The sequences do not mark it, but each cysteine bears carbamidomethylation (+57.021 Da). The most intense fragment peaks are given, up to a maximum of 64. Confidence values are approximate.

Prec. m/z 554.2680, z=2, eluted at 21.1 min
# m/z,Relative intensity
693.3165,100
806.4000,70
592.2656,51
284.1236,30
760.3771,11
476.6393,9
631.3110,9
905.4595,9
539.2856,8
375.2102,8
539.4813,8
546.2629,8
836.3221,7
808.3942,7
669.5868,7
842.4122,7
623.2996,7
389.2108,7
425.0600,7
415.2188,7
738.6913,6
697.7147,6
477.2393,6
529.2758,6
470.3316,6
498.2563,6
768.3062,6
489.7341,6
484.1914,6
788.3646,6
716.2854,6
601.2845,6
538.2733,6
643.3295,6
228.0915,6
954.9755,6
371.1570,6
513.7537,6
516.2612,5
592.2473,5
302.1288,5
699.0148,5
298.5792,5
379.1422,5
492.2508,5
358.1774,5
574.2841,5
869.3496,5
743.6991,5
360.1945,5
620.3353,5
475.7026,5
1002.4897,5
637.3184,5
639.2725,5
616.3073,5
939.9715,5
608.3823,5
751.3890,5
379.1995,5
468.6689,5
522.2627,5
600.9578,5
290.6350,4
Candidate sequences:
#1 DSVLTDQSSR	secure
Elemental formula: C43H74N14O20
Backbone bonds with an ion: 5 of 9
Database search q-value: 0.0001
Stretches of unproven order: D1-S2, Q7-R10
Annotated peaks: y4 at 477.2393; y5 at 592.2656; y6 at 693.3165; y7 at 806.4000; y8 at 905.4595; b3 at 302.1288; b4 at 415.2188; b5 at 516.2612; b3-18 at 284.1236; b5-18 at 498.2563

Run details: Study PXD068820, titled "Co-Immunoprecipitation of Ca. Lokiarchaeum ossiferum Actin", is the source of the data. Origin (species): Candidatus Lokiarchaeum ossiferum. Sample conditions: material: formaldehyde-crosslinked cell lysate; treatment: anti-Lokiactin antibody pull-down; extract: immunoprecipitation, on-bead digest. Digestion was done with trypsin. MS used: timsTOF HT.